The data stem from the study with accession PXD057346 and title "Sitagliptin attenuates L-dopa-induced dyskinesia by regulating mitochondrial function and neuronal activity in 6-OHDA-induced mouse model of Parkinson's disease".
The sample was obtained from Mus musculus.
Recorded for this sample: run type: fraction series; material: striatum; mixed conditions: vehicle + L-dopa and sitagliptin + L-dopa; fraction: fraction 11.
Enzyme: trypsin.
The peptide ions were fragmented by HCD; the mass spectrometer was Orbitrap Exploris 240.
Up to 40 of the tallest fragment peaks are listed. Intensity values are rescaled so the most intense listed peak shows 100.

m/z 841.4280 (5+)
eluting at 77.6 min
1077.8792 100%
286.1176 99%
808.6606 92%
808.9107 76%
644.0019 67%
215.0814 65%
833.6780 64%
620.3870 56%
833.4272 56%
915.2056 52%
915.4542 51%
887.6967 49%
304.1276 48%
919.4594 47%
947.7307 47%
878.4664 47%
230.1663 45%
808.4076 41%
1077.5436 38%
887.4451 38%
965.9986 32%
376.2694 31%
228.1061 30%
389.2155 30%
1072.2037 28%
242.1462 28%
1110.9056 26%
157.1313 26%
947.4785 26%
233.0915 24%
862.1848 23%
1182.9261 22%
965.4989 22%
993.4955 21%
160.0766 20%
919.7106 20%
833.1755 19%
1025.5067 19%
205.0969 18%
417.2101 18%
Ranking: {"MTAILQTDVPEEK[TMT6plex]PFQTDLPREGRIDDEEPFK[TMT6plex]": "90%"}
Mods: a TMT 6/10/11-plex tag on K13 and a TMT 6/10/11-plex tag on K32; Mass error: -13.7 ppm; Bond coverage: 10 of 31; Protein match: 480-kDa ankyrinG (Ank3, W6PPR4); Position in protein: 1914-1945; Precursor neutral mass: 4202.104 Da; Order taken from the database: M1-T2, L5-V9, P10-F15, Q16-D18, L19-D26, P30-F31
Marked peaks:
- 205.0969: a2
- 215.0814: b2-H2O
- 230.1663: tag ion
- 233.0915: b2
- 286.1176: b3-H2O
- 304.1276: b3
- 376.2694: y1
- 389.2155: a4
- 417.2101: b4
- 620.3870: y3
- 644.0019: y14(3+)
- 878.4664: y5
- 965.4989: b15(2+)
- 965.9986: b15(2+) M+1
- 993.4955: y6
- 1077.5436: y23(3+)
- 1077.8792: y23(3+) M+1